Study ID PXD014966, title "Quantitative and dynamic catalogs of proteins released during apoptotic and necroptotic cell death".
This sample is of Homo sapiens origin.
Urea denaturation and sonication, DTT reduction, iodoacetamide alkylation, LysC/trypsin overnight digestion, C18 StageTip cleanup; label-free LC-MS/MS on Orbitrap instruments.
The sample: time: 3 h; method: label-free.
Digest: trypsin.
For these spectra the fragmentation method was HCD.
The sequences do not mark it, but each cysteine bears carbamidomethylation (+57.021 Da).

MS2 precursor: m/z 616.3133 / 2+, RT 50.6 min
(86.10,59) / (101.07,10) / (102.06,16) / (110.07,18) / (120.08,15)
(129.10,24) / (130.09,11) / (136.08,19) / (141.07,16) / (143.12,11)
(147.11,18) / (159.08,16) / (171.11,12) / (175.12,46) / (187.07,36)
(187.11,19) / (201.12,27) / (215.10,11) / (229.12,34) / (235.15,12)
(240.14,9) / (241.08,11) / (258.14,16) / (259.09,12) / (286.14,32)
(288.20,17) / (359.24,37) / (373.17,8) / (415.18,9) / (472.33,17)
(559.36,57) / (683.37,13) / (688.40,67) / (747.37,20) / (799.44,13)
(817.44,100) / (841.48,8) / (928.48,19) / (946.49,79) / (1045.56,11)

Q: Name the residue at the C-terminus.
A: Arginine (R)

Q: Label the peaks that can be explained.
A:
175.12 y1
288.20 y2
359.24 y3
472.33 y4
559.36 y5
688.40 y6
817.44 y7
946.49 y8
1045.56 y9
187.07 b2
286.14 b3
415.18 b4
799.44 y7-H2O
928.48 y8-H2O
159.08 a2
258.14 a3
187.11 internal DV-CO
201.12 internal SL
215.10 internal DV
229.12 internal VE
241.08 internal EE-H2O
259.09 internal EE
86.10 immonium L/I
102.06 immonium E

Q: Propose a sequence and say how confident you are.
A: ADVEEESLALR [99%]

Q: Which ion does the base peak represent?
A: The m/z 817.44 peak is y7, meaning the last 7 residues (EESLALR), charge 1+.